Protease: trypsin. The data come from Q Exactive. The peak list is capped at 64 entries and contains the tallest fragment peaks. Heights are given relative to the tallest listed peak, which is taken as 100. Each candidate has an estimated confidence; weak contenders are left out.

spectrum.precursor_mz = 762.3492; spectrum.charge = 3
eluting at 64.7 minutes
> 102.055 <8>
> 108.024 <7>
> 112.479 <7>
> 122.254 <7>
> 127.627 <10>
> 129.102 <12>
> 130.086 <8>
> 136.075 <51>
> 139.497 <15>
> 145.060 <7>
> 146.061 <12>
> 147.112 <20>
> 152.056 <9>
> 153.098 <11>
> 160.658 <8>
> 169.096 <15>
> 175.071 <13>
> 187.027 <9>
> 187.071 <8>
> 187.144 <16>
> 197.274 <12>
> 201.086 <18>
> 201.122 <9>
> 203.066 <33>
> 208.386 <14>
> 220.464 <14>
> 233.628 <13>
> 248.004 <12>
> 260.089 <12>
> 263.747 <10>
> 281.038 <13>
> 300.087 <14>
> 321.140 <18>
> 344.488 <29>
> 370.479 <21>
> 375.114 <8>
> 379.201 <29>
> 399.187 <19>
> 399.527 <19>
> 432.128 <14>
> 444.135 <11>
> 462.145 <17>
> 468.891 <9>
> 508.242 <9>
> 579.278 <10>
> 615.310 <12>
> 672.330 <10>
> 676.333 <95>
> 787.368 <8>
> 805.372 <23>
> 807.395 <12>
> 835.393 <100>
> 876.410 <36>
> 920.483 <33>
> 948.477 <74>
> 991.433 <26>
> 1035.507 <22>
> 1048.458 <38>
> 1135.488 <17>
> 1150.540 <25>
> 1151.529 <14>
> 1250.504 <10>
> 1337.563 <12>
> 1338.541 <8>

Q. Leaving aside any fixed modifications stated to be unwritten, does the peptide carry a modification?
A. Modifications to report: none.

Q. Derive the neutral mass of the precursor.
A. 2284.026 Da, calculated as (m/z − 1.00728) × 3.

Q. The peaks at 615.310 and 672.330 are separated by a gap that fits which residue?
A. The gap equals 57.020 and corresponds to glycine (G), which has a residue mass of 57.021.

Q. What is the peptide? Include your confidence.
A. TLRDEGYISDSGDAEPAETMK (prob. 99%)

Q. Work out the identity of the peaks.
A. 102.055 [imm E], 129.102 [y1-H2O], 130.086 [y1-NH3], 136.075 [imm Y], 145.060 [int. SG], 147.112 [y1], 169.096 [int. PA], 175.071 [int. SD-CO], 187.071 [int. EG], 187.144 [a2], 201.086 [int. AE], 201.122 [int. IS], 203.066 [int. SD], 260.089 [int. DSG], 375.114 [int. DSGD], 379.201 [y3], 399.187 [int. PAET], 508.242 [y4], 579.278 [y5], 615.310 [b5], 672.330 [b6], 676.333 [y6], 787.368 [y7-H2O], 805.372 [y7], 807.395 [a7], 835.393 [b7], 876.410 [y8], 920.483 [a8], 948.477 [b8], 991.433 [y9], 1035.507 [b9], 1048.458 [y10], 1135.488 [y11], 1150.540 [b10], 1250.504 [y12], 1337.563 [y13]